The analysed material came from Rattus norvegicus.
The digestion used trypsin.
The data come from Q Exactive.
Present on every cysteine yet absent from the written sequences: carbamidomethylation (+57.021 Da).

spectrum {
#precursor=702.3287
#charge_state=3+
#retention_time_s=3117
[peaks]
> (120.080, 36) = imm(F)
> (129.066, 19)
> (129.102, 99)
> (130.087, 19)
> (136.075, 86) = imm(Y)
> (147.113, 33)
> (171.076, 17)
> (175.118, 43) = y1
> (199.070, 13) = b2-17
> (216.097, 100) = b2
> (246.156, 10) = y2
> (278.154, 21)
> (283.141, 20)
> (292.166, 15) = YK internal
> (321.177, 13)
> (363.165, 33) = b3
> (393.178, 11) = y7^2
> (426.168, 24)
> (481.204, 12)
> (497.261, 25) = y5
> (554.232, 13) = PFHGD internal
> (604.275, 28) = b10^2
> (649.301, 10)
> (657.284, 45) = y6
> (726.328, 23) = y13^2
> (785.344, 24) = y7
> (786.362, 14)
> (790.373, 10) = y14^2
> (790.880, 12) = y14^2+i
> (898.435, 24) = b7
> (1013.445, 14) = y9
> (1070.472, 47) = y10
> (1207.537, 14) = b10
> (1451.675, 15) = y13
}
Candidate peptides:
- TNFYKPFHGDIQCGGHAR, 0.99
Chemical formula: C93H133N29O26S
Intensity explained: 68%
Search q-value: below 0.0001
Stretches of unproven order: T1-N2, P6-F7, G14-H16